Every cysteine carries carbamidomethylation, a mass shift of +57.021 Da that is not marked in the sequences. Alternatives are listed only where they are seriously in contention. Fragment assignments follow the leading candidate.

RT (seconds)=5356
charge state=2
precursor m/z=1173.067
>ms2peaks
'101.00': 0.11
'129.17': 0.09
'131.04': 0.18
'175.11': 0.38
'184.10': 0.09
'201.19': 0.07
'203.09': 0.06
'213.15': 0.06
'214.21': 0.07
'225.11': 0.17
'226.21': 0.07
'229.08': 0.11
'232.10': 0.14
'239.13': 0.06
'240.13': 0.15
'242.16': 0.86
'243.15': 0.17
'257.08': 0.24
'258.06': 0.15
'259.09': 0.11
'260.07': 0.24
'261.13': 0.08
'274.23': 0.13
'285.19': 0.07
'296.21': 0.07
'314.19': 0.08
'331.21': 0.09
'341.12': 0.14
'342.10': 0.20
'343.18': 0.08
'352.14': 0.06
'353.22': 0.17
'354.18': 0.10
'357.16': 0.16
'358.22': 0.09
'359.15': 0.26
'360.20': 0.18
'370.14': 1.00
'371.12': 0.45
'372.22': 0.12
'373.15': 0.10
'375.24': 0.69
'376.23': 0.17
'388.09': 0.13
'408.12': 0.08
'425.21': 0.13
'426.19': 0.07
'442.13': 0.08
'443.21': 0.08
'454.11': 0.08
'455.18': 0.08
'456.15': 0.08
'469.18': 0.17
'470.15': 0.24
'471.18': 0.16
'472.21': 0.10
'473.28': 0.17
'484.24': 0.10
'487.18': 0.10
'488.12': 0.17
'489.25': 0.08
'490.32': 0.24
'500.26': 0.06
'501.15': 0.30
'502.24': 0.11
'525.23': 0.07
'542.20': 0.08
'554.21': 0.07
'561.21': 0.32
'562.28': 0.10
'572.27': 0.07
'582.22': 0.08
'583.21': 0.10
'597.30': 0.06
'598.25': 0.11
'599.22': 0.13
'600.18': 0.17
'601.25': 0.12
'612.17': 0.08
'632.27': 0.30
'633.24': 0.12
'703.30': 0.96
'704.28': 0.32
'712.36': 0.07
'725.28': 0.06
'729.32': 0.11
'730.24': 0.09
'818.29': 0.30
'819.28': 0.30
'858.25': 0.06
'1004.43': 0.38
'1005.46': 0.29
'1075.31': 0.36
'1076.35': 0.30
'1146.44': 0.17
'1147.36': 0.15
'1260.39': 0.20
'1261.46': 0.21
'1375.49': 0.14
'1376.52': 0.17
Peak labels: 175.11 y(1); 274.23 y(2); 375.24 y(3); 490.32 y(4); 561.21 y(5); 632.27 y(6); 703.30 y(7); 818.29 y(8); 1004.43 y(9); 1075.31 y(10); 1146.44 y(11); 1260.39 y(12); 1375.49 y(13); 242.16 b(2); 370.14 b(3); 501.15 b(4); 600.18 b(5); 729.32 b(6); 257.08 y(2)-NH3; 357.16 y(3)-H2O; 225.11 b(2)-NH3; 352.14 b(3)-H2O; 484.24 b(4)-NH3; 582.22 b(5)-H2O; 583.21 b(5)-NH3; 712.36 b(6)-NH3; 214.21 a(2); 342.10 a(3); 572.27 a(5); 376.23 y(3)+i; 502.24 b(4)+i; 562.28 y(5)+i; 633.24 y(6)+i; 704.28 y(7)+i; 1005.46 y(9)+i; 1076.35 y(10)+i; 1147.36 y(11)+i
What it could be:
1. LQQMVEQLDNAAWDAAADTVR (99%)
Mods: none
Elemental formula: C99H157N29O35S
Calculated mass: 2344.1118 Da
Intensity explained: 56%
Bonds covered: 18 of 20
Observed mass: 2344.119 Da
Order not shown by the fragments: L1-Q2, Q7-L8

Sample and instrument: Sample origin: Salmonella phage SPN3US. Recorded for this sample: material: cells; medium: M9CA medium with glucose. Protein digestion was performed with trypsin. Data acquired on Orbitrap Fusion Lumos. Low-resolution MS/MS; allow 0.5 m/z on fragment masses.